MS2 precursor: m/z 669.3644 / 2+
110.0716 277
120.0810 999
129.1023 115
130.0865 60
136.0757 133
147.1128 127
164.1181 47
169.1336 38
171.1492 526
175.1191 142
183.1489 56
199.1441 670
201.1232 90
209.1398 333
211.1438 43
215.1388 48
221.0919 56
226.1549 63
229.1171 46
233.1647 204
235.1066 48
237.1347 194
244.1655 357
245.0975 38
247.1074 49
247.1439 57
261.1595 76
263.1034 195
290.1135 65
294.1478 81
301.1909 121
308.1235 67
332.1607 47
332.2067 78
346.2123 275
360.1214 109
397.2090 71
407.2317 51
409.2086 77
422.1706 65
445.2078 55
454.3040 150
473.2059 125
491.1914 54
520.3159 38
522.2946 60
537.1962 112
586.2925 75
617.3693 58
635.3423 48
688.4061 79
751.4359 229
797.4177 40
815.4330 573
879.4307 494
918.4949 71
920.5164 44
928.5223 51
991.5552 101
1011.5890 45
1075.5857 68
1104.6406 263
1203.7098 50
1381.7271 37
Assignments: 120.08 -> immonium F; 129.10 -> y1-18; 130.09 -> y1-17; 147.11 -> y1; 171.15 -> a2; 199.14 -> b2; 294.15 -> y2; 346.21 -> b3; 360.12 -> int. PM[Oxidation]D; 407.23 -> y3; 473.21 -> int. LPM[Oxidation]D; 520.32 -> y4; 586.29 -> int. PM[Oxidation]DIL; 635.34 -> y5; 815.43 -> y7-64; 879.43 -> y7; 928.52 -> y8-64; 1075.59 -> y9-64
Best hit: VVFLPM[Oxidation]DILM[Oxidation]K (very high)
Modified residues: oxidation on M6 and oxidation on M10
Calculated monoisotopic mass: 1336.7135 Da
Precursor mass error: +0.6 ppm
Explained intensity: 49%
Bond coverage: 8 of 10
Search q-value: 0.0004
Observed mass: 1336.714 Da

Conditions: The study covers Spodoptera frugiperda and Trichoplusia ni. Experimental condition: strain: Sf21; material: cells; extract: tryptic peptides, high pH reversed-phase prefractionated; method: MaxQuant Andromeda peak list, HCD FTMS. The sample was digested using trypsin. Multiply charged fragments may be listed at their singly charged m/z, since the data were charge-deconvoluted.